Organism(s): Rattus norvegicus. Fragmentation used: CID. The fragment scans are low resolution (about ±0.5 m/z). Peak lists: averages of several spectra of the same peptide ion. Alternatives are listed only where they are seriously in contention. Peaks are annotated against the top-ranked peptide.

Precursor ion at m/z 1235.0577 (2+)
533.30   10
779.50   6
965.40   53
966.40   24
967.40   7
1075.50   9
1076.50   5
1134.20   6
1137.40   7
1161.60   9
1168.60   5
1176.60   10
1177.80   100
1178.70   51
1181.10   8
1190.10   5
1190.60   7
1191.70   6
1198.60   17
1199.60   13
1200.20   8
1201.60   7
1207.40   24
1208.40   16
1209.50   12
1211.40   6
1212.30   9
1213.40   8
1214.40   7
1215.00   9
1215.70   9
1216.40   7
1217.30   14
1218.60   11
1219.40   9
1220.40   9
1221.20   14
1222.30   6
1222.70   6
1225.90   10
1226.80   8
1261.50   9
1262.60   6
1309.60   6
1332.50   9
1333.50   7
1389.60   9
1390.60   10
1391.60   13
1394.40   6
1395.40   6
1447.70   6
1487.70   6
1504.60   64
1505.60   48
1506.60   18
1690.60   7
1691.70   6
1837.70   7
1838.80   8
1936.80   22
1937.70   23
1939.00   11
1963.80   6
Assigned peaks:
533.30 → y4
779.50 → y6 +FV
965.40 → y7 +W
1137.40 → y9 +GD
1963.80 → y17
1134.20 → y19(2+) +FR
1177.80 → y20(2+) +S
1075.50 → b10
1261.50 → b11 +W
1332.50 → b12 +A
1389.60 → b13 +G
1504.60 → b14 +D
1837.70 → b16 +WF
1936.80 → b17 +V
1190.60 → y10-H2O
1447.70 → y12-H2O
1168.60 → y20-H2O(2+)
1487.70 → b14-NH3
1225.90 → precursor-H2O(2+)
966.40 → y7 13C
1076.50 → b10 13C
1191.70 → y10-H2O 13C
1262.60 → b11 13C
1333.50 → b12 13C
1505.60 → b14 13C
1838.80 → b16 13C
1937.70 → b17 13C
Call: DSFRPSAGWAWAGDWFVC[Carbamidomethyl]PEK (99%)
Chemical formula: C115H153N29O31S
Intensity explained: 54%
Cleavages seen: 11 of 20